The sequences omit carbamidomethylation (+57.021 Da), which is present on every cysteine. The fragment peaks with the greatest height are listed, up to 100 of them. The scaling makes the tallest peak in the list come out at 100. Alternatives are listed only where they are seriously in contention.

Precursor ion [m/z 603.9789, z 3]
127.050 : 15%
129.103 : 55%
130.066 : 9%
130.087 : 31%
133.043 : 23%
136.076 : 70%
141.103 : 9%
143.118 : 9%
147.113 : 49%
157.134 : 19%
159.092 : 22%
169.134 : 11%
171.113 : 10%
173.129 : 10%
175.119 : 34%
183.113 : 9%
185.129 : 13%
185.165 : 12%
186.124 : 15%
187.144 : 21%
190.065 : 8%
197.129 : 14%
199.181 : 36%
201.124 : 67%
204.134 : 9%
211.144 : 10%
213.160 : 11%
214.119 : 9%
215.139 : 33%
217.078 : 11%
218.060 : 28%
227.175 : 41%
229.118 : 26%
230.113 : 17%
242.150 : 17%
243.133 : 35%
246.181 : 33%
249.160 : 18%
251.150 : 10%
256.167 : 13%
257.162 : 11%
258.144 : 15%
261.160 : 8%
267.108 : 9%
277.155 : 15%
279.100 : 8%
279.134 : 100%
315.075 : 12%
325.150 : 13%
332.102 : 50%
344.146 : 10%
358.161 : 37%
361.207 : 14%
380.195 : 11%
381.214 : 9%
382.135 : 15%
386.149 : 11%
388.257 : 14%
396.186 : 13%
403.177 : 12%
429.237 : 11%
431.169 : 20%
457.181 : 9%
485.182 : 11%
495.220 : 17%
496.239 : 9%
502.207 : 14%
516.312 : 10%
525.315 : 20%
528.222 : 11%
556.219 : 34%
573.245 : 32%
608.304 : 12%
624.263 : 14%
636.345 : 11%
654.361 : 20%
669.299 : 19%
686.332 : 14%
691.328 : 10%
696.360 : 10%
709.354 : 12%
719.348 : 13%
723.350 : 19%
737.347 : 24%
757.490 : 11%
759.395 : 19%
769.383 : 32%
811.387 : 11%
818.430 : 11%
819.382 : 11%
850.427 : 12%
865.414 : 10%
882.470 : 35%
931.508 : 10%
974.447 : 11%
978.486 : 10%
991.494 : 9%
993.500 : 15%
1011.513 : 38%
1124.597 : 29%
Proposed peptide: CGNVAAILELDEHLQK, probability 99%
Formula: C77H128N22O26S | Calculated mass: 1808.9091 Da | Cleavages seen: 13 of 15 | Protein: Serine/threonine-protein phosphatase 4 catalytic subunit (Ppp4c, P97470) | Location: 266-281 | Taxon: Mus musculus | Residues the ladder does not order: C1-G2, L14-Q15
Marked peaks:
129.103  y1-H2O
130.087  y1-NH3
133.043  a1
147.113  y1
190.065  a2
218.060  b2
242.150  internal-VAA
256.167  internal-AAI
257.162  y2-H2O
258.144  y2-NH3
315.075  b3-NH3
332.102  b3
358.161  internal-ELD
380.195  internal-EHL
382.135  internal-DEH
388.257  y3
403.177  a4
431.169  b4
485.182  b5-NH3
495.220  internal-LDEH
502.207  b5
525.315  y4
556.219  b6-NH3
573.245  b6
636.345  y5-H2O
654.361  y5
669.299  b7-NH3
686.332  b7
769.383  y6
882.470  y7
993.500  y8-H2O
1011.513  y8
1124.597  y9

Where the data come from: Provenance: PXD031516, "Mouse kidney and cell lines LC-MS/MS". The biological source of the sample is Mus musculus. Sample details: genotype: wild type. The proteins were cleaved with trypsin. The fragments were produced by HCD.